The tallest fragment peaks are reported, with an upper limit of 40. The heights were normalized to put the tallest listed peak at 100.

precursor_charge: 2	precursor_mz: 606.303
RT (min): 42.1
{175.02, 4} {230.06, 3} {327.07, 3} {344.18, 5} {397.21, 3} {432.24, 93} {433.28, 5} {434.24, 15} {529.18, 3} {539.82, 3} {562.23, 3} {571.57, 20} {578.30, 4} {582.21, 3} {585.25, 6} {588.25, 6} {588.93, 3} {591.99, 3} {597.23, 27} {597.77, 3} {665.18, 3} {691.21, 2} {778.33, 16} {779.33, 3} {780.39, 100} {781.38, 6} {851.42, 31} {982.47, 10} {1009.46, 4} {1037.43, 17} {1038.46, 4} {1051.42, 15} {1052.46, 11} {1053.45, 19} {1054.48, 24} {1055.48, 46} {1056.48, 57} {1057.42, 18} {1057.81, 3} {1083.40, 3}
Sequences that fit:
#1 (+304.21)-ESGSDAWR	99%
Molecular formula: C45[13C]7H79N13[15N]2O18
Theoretical neutral mass: 1210.5903 Da
Bonds covered: 6 of 7
Measured neutral mass: 1210.591 Da
Explained peaks:
175.02,y1+
432.24,y3+
691.21,y6+
778.33,y7+
434.24,b1+
578.30,b3+
780.39,b5+
851.42,b6+
1037.43,b7+
344.18,y2-NH3+
529.18,y4-H2O+
1009.46,a7+
597.23,precursor-H2O++
433.28,y3+ isotope
779.33,y7+ isotope
781.38,b5+ isotope
1038.46,b7+ isotope

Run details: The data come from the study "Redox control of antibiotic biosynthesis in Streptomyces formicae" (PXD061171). This one is from Streptomyces formicae. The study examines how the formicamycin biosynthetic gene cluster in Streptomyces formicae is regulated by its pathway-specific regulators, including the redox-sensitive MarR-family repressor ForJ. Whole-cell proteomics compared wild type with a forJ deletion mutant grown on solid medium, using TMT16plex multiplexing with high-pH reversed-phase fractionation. Sample conditions: material: whole-cell biomass; medium: SFM agar; time: 5 days growth. Digested with trypsin. MS2 spectra: CID, acquired on Orbitrap Eclipse. MS2 resolution: low (0.5 m/z tolerance).